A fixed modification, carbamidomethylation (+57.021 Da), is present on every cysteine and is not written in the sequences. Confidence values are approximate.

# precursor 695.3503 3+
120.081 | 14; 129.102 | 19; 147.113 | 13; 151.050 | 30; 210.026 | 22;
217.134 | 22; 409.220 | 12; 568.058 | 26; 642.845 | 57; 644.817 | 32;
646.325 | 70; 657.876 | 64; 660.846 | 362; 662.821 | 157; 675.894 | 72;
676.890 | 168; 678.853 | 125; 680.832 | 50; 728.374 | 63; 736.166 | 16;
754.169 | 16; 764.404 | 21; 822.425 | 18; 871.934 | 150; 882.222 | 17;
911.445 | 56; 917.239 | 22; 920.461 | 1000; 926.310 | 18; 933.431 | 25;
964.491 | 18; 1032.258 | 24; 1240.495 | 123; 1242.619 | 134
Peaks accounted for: y7 (764.404) | y11 (1242.619) | y13 2+ +GR (728.374) | y16 2+ +GTE (871.934) | y17 2+ +P (920.461) | y18 3+ +P (646.325) | y17-H2O 2+ (911.445) | a2 (217.134) | imm. F (120.081)
Assignment: FPPGTEGRPFAYFVQTGGR
How sure: probable
Runners-up: n/a
Modifications: none
Precursor mass error: +0.7 ppm
Backbone bonds with an ion: 6 of 18
Source protein: Cytochrome b-c1 complex subunit Rieske, mitochondrial (risp, Q8HEB4)
Protein's organism: Chlamydomonas reinhardtii
Observed mass: 2083.029 Da
Order not shown by the fragments: G4-E6, G7-R8, P9-Y12, F13-R19

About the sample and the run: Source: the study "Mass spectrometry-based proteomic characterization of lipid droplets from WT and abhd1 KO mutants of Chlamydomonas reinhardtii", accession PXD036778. Source species: Chlamydomonas reinhardtii. Experimental condition: material: isolated lipid droplets; treatment: nitrogen starvation; genotype: abhd1-1 knockout. Cleavage enzyme: trypsin. MS/MS acquired on Q Exactive HF.